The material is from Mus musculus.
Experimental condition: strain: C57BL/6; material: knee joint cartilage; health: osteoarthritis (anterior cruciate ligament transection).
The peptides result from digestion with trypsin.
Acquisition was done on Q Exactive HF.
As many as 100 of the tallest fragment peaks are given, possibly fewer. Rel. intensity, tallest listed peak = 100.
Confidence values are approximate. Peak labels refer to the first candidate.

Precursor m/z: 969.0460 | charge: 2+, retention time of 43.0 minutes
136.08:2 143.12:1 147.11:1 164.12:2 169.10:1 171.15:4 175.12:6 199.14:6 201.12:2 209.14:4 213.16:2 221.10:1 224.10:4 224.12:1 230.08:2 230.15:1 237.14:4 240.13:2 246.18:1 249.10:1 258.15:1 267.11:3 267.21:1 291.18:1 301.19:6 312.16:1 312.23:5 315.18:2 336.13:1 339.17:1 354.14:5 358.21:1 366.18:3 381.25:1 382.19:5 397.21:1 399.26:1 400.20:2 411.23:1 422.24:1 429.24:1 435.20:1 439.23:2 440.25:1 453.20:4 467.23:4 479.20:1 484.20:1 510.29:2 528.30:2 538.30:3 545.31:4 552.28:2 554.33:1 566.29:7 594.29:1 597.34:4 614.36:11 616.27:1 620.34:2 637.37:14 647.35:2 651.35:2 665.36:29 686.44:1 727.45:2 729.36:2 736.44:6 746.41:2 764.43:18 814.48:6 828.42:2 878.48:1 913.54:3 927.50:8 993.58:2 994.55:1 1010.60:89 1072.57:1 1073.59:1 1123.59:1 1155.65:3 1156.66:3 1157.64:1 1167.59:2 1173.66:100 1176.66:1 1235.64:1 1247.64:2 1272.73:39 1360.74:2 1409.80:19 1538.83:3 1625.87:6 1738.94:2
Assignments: 136.08 (immonium Y); 169.10 (internal PA); 171.15 (a2); 175.12 (y1); 199.14 (b2); 201.12 (internal LS); 209.14 (internal HV-CO); 213.16 (internal VL); 237.14 (internal HV); 240.13 (internal PAA); 249.10 (internal EH-H2O); 267.11 (internal EH); 312.23 (b3); 336.13 (internal SEH-H2O); 354.14 (internal SEH); 358.21 (y3-NH3); 366.18 (internal EHV); 381.25 (b4-H2O); 399.26 (b4); 400.20 (internal HVY); 467.23 (internal LSEH); 510.29 (b5-H2O); 528.30 (b5); 597.34 (y6-NH3); 614.36 (y6); 637.37 (a6); 647.35 (b6-H2O); 665.36 (b6); 727.45 (y7); 736.44 (a7); 746.41 (b14^2); 764.43 (b7); 814.48 (y8); 913.54 (y9); 927.50 (b8); 993.58 (y10-NH3); 1010.60 (y10); 1155.65 (y11-H2O); 1173.66 (y11); 1272.73 (y12); 1409.80 (y13); 1538.83 (y14); 1625.87 (y15); 1738.94 (y16)
Putative IDs:
1) VVLSEHVYPVSLPAASLR: 0.99
Chemical formula: C89H145N23O25; Theoretical neutral mass: 1936.0782 Da; Matched intensity: 82%; Backbone bonds with an ion: 13 of 17; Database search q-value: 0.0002; Residues whose order the peaks leave open: P13-A14, A15-L17